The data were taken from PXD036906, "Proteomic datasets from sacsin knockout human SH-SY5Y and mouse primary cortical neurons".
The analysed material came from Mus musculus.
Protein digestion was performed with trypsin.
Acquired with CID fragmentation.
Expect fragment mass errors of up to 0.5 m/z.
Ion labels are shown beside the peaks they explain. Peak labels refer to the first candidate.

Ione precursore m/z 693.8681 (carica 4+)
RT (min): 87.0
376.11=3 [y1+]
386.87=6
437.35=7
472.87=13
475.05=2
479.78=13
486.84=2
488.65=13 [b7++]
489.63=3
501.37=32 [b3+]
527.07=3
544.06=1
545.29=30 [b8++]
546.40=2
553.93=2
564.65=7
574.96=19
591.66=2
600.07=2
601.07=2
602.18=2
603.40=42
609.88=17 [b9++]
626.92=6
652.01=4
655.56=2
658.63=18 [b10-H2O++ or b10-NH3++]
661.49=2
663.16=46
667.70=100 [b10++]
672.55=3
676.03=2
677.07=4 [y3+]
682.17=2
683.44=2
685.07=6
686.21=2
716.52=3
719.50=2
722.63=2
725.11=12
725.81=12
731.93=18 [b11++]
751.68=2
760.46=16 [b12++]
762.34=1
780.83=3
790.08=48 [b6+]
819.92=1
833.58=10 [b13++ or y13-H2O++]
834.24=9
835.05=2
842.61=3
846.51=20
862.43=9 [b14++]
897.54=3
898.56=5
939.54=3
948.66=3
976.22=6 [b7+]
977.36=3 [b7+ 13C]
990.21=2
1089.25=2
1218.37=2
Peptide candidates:
1. [+229.1629]-LSATSTWLEDEGFGATTVM[+57.0215]LK[+229.1629] (70%)
Measured neutral mass: 2771.443 Da